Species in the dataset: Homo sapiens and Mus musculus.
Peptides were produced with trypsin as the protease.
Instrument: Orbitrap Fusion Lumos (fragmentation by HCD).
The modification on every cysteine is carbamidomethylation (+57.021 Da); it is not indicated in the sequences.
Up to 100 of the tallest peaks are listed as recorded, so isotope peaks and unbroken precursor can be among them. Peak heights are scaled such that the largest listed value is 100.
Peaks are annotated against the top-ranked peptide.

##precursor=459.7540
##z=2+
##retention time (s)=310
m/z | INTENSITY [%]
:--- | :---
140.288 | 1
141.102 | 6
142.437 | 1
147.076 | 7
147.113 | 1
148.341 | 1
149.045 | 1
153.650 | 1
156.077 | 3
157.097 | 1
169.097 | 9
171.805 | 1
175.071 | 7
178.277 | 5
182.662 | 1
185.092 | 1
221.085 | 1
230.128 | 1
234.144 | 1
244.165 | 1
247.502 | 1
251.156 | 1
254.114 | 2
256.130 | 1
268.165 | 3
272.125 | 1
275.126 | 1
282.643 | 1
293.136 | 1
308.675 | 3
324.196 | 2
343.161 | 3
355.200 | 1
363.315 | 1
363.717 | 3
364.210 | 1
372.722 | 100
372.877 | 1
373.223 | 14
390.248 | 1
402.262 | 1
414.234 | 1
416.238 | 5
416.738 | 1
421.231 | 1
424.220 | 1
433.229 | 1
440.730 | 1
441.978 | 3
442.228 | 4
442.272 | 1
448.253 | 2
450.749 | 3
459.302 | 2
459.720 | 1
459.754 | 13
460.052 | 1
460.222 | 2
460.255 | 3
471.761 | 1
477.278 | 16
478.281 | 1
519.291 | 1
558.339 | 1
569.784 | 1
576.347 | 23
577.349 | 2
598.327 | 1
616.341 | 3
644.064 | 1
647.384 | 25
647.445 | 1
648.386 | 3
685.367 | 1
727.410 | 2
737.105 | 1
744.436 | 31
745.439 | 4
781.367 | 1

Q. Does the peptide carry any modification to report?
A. No, nothing to report.

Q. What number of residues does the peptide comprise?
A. Residue count: 9.

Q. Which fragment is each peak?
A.
147.113  y1
234.144  y2
390.248  y3
477.278  y4
576.347  y5
647.384  y6
324.196  y6(2+)
744.436  y7
372.722  y7(2+)
416.238  y8(2+)
175.071  b2
272.125  b3
343.161  b4
442.228  b5
685.367  b7
558.339  y5-H2O
727.410  y7-NH3
363.717  y7-H2O(2+)
364.210  y7-NH3(2+)
254.114  b3-H2O
424.220  b5-H2O
147.076  a2
414.234  a5
450.749  parent-H2O(2+)
459.754  parent(2+)
141.102  int(PA-CO)
157.097  int(SP-CO)
169.097  int(PA)
185.092  int(SP)
256.130  int(SPA)
268.165  int(PAV)
355.200  int(SPAV)
598.327  int(PAVSRS)
373.223  y7(2+)+i
416.738  y8(2+)+i
460.255  parent(2+)+i
478.281  y4+i
577.349  y5+i
648.386  y6+i
745.439  y7+i

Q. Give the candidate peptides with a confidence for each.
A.
* SSPAVSRSK: 0.99

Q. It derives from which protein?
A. DENN domain-containing protein 4C (DENND4C, Q5VZ89, Homo sapiens), residues 1296 to 1304.